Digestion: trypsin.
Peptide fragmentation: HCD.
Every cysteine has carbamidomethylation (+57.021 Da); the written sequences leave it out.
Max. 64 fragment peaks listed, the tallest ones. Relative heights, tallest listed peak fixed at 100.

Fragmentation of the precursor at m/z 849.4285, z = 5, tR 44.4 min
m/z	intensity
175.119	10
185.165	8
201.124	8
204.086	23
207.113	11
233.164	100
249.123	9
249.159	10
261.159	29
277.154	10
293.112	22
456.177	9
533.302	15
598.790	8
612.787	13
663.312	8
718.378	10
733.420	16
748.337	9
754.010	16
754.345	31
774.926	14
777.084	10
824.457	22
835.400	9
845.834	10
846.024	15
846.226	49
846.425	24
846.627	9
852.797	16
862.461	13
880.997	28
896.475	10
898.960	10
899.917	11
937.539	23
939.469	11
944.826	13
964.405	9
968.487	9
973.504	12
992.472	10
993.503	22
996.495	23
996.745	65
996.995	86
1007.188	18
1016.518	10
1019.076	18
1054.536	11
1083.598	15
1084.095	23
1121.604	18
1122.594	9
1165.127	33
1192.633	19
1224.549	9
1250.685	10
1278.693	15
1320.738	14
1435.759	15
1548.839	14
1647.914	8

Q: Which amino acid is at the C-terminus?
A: It is arginine (R).

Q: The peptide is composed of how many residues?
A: Residues: 38.

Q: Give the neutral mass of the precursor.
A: It is 4242.106 Da, since (m/z − 1.00728) × 5 gives that value.

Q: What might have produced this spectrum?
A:
#1 FINDYGTHYITSGSMGGIYEYILVIDKAKMESLGITSR [99%]

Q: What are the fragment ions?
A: 175.119 [y1+], 533.302 [y5+], 733.420 [y7+], 862.461 [y8+], 993.503 [y9+], 1121.604 [y10+], 1192.633 [y11+], 1320.738 [y12+], 1435.759 [y13+], 718.378 [y13++], 1548.839 [y14+], 774.926 [y14++], 1647.914 [y15+], 824.457 [y15++], 880.997 [y16++], 937.539 [y17++], 1019.076 [y18++], 1083.598 [y19++], 1165.127 [y20++], 777.084 [y20+++], 1278.693 [y23++], 852.797 [y23+++], 896.475 [y24+++], 973.504 [y27+++], 1007.188 [y28+++], 261.159 [b2+], 612.787 [b10++], 663.312 [b11++], 233.164 [a2+], 845.834 [p-H2O^5], 846.024 [p-NH3^5], 201.124 [internal SL], 249.159 [internal YI-CO], 277.154 [internal YI], 293.112 [internal YE], 456.177 [internal YEY], 846.226 [p-NH3^5 13C], 846.425 [p-NH3^5 13C2], 846.627 [p-NH3^5 13C3], 1084.095 [y19++ 13C]

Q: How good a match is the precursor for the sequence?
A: The mass error is +1.0 ppm, as the calculated m/z is 849.4276.